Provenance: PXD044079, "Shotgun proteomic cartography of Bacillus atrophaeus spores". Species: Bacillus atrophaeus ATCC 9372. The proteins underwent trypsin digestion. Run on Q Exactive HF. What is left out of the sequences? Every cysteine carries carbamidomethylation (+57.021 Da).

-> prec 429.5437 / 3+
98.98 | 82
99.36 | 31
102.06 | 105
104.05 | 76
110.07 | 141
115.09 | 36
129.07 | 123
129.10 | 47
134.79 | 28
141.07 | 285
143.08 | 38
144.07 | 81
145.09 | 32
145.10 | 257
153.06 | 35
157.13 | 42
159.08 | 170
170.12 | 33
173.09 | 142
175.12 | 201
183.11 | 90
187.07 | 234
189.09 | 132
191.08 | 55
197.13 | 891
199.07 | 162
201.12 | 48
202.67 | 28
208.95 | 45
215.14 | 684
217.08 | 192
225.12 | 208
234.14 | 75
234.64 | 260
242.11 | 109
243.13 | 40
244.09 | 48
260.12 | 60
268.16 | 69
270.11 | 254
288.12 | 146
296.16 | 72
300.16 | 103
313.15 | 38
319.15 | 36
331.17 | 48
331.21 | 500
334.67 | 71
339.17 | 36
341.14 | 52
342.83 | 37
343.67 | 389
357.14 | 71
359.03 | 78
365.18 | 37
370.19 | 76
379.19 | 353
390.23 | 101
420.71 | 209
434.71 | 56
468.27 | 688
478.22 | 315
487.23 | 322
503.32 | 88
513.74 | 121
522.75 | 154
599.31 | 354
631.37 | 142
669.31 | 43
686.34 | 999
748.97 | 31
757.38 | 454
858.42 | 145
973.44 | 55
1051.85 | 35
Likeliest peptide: ELADTASMHGVR
Confidence in the match: firm
Other contenders: none
Calculated mass: 1285.6085 Da | Bonds covered: 9 of 11 | Source protein: Bifunctional cytochrome P450/NADPH--P450 reductase (BATR1942_01195, A0ABN3Z921) | Protein's organism: Bacillus atrophaeus | Stretches of unproven order: E1-L2, G10-V11
Annotation:
175.12,y1
331.21,y3
468.27,y4
234.64,y4^2+
599.31,y5
300.16,y5^2+
686.34,y6
343.67,y6^2+
757.38,y7
379.19,y7^2+
858.42,y8
487.23,y9^2+
522.75,y10^2+
243.13,b2
669.31,y6-NH3
334.67,y6-H2O^2+
370.19,y7-H2O^2+
420.71,y8-H2O^2+
478.22,y9-H2O^2+
513.74,y10-H2O^2+
225.12,b2-H2O
296.16,b3-H2O
102.06,a1
215.14,a2
141.07,internal AS-H2O
145.10,internal TA-CO
159.08,internal AS
173.09,internal TA
187.07,internal AD
189.09,internal DT-CO
199.07,internal DT-H2O
217.08,internal DT
242.11,internal TAS-H2O
260.12,internal TAS
270.11,internal ADT-H2O
288.12,internal ADT
104.05,Imm-M
110.07,Imm-H